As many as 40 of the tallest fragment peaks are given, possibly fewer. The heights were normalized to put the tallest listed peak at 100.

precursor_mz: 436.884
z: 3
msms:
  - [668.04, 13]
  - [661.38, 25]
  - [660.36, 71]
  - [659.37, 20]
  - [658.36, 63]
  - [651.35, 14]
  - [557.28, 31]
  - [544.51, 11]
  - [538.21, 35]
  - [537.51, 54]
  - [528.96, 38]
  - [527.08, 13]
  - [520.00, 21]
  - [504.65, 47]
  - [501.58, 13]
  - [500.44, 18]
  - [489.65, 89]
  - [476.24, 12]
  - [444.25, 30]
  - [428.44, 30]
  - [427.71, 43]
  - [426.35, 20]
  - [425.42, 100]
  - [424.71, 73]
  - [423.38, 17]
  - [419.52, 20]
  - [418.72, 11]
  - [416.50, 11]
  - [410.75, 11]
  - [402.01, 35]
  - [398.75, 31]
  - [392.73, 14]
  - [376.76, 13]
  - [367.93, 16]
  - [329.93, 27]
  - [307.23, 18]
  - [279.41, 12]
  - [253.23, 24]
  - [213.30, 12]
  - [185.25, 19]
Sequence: DHSTPITIHC[Carbamidomethyl]K
P(correct): 0.99
Competing matches: none
Elemental formula: C55H89N17O18S | Bonds covered: 7 of 10 | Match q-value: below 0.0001
Fragment assignments:
mz,ion
658.36,y5
528.96,y9 2+
538.21,b5
557.28,y4
398.75,y10 3+
444.25,y3
329.93,y5 2+
253.23,b2
659.37,y5 isotope
307.23,y2
367.93,b7-H2O 2+
651.35,b6
376.76,b7 2+
279.41,y4 2+

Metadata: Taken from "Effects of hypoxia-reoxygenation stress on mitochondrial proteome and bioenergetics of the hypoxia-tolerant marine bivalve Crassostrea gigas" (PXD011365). The sample was taken from Magallana gigas. Experimental condition: material: gill mitochondria; extract: phosphoprotein-enriched mitochondrial proteins. The peptides result from digestion with trypsin. Expect fragment mass errors of up to 0.5 m/z.